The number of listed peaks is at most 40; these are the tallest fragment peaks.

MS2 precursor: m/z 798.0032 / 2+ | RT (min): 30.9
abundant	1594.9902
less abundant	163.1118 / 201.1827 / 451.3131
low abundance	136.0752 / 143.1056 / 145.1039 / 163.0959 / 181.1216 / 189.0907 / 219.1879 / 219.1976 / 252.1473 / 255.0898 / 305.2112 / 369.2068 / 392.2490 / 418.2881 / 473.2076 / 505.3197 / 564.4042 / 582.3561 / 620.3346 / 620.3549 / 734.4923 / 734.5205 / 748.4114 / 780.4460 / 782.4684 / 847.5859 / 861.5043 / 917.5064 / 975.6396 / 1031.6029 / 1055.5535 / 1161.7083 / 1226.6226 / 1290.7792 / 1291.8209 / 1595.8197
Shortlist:
1. (+304.21)-SIDGALGILK(+304.21) - confident
Mods: an iTRAQ 8-plex tag on the N-terminus and an iTRAQ 8-plex tag on K10
Calculated mass: 1593.9915 Da
Precursor mass error: +0.2 ppm
Cleavages seen: 7 of 9
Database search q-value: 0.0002
Precursor neutral mass: 1593.992 Da
Ion assignments:
m/z 305.2112: cleaved tag
m/z 392.2490: b1
m/z 451.3131: y1
m/z 505.3197: b2
m/z 564.4042: y2
m/z 620.3549: b3
m/z 734.5205: y4
m/z 748.4114: b5
m/z 847.5859: y5
m/z 861.5043: b6
m/z 975.6396: y7
m/z 1031.6029: b8
m/z 1594.9902: precursor

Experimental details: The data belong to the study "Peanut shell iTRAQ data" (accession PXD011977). The biological source of the sample is Arachis hypogaea. Sample details: run type: fraction series; material: shell; extract: high-pH reversed-phase peptide fraction; itraq channels: mixed treatment conditions. Digestion was done with trypsin. The measurements were made on TripleTOF 5600.